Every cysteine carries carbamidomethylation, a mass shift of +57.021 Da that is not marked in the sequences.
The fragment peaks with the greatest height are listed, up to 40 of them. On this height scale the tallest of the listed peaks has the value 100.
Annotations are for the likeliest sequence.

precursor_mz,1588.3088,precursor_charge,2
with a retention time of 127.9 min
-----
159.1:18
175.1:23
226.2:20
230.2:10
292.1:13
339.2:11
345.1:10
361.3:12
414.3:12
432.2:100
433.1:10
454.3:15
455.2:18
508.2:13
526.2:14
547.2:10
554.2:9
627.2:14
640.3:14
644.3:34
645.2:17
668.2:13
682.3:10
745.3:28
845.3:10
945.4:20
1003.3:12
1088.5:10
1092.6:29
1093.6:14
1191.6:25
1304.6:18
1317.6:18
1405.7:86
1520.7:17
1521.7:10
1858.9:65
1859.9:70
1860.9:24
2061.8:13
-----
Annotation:
  159.1 immonium W
  175.1 y1
  292.1 b2
  345.1 b3-H2O
  361.3 y3
  432.2 y4
  433.1 y4 13C
  547.2 y5
  627.2 y6-NH3
  644.3 y6
  645.2 y6 13C
  682.3 b6
  745.3 y7
  845.3 b7
  945.4 y9
  1003.3 a8
  1088.5 b9
  1092.6 y10
  1093.6 y10 13C
  1191.6 y11
  1304.6 y12
  1317.6 b11
  1405.7 y13
  1520.7 y14
  1521.7 y14 13C
  1858.9 y17
  1859.9 y17 13C
Call: YKAFDGYWGTKPQIDTLVFSITPDASVR - 99%
Mods: none
Elemental formula: C148H219N35O43
Monoisotopic mass: 3174.6026 Da
Precursor error: +0.1 ppm
Explained intensity: 79%
Bond coverage: 17 of 27
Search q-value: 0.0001
Source protein: Dipeptide-binding protein (dppA, P23847)
Position in protein: 226-253
Organism: Escherichia coli
Stretches of unproven order: Y1-K2, A3-G6, W8-G9, T10-K11, P12-I14, S20-I21, S26-V27

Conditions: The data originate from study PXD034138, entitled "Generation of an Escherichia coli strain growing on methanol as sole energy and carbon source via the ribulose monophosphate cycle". The sample material stems from Escherichia coli. Sample conditions: material: cells. Enzyme: trypsin. Spectrometer: Orbitrap Fusion Lumos. Fragment masses are of low resolution, good to about 0.5 m/z.